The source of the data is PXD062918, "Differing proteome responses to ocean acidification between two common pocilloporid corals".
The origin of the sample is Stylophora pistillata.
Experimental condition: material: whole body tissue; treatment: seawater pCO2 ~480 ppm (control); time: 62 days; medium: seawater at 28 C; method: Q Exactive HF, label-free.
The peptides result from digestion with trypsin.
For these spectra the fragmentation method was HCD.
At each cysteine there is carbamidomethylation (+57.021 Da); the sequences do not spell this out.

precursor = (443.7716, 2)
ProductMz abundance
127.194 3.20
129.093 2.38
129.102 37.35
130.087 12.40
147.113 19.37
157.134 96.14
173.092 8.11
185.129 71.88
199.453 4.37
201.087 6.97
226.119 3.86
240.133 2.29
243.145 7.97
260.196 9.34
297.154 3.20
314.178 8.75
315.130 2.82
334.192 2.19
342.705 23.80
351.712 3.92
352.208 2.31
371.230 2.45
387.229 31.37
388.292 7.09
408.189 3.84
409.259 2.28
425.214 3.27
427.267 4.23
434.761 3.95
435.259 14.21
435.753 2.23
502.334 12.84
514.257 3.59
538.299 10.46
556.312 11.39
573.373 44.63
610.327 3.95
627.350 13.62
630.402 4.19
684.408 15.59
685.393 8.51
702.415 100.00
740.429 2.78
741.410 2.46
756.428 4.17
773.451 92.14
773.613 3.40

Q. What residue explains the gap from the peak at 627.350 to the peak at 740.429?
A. The distance between the peaks is 113.079, which fits the residue mass of leucine or isoleucine (L/I), 113.084.

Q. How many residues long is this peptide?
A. Residues: 8.

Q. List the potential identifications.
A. LAEANKLK
Probability: 99%

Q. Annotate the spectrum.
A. 129.102 y1-H2O | 130.087 y1-NH3 | 147.113 y1 | 157.134 a2 | 173.092 int(AE-CO) | 185.129 b2 | 201.087 int(AE) | 243.145 int(NK) | 260.196 y2 | 314.178 b6 2+ | 315.130 int(EAN) | 342.705 y6-H2O 2+ | 351.712 y6 2+ | 387.229 y7 2+ | 388.292 y3 | 427.267 int(ANKL) | 435.259 prec-NH3 2+ | 502.334 y4 | 573.373 y5 | 627.350 b6 | 684.408 y6-H2O | 685.393 y6-NH3 | 702.415 y6 | 740.429 b7 | 756.428 y7-NH3 | 773.451 y7

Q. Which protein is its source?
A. Erlin-1 (Erlin1, A0A2B4SLC8), residues 267 to 274.

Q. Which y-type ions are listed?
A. y1, y2, y3, y4, y5, y6 and y7.

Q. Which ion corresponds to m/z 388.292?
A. Assignment for m/z 388.292: y3, i.e. the last 3 residues (KLK), charge 1+.

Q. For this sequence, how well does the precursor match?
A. Calculated m/z 443.7715 implies an error of +0.3 ppm.